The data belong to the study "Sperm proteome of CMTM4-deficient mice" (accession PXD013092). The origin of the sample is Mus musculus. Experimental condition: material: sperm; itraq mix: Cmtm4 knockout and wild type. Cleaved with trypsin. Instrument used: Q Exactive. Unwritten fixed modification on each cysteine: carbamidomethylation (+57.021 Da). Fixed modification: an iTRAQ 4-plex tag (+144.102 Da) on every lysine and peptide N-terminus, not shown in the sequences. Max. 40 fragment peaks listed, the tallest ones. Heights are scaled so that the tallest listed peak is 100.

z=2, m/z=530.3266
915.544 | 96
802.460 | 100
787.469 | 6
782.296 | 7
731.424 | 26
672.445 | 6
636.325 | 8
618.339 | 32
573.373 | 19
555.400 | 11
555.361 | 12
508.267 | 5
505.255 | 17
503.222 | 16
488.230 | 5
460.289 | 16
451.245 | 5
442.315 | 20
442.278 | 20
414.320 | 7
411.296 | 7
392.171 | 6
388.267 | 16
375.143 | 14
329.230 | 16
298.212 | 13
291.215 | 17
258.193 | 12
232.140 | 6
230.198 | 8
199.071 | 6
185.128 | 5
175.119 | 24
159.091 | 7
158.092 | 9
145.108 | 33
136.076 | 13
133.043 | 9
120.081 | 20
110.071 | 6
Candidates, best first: {"IAILLCGR": "99%"}
Formula: C44[13C]3H86N13[15N]O11S
Precursor mass error: -0.5 ppm
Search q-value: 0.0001
Source protein: Serine/threonine-protein kinase MRCK beta (Cdc42bpb, Q7TT50)
Residues: 1293-1300
Protein's organism: Mus musculus
Observed mass: 1058.639 Da
Interpreted peaks: 802.46: y7 | 145.11: cleaved tag | 618.34: y5 | 731.42: y6 | 175.12: y1 | 442.32: b3 | 505.26: y4 | 329.23: b2 | 375.14: y3-NH3 | 298.21: internal AIL | 258.19: b1 | 555.40: b4 | 158.09: y1-NH3 | 133.04: C(cam) immonium | 230.20: a1 | 414.32: a3 | 411.30: internal AILL | 392.17: y3 | 232.14: y2 | 185.13: internal AI | 488.23: y4-NH3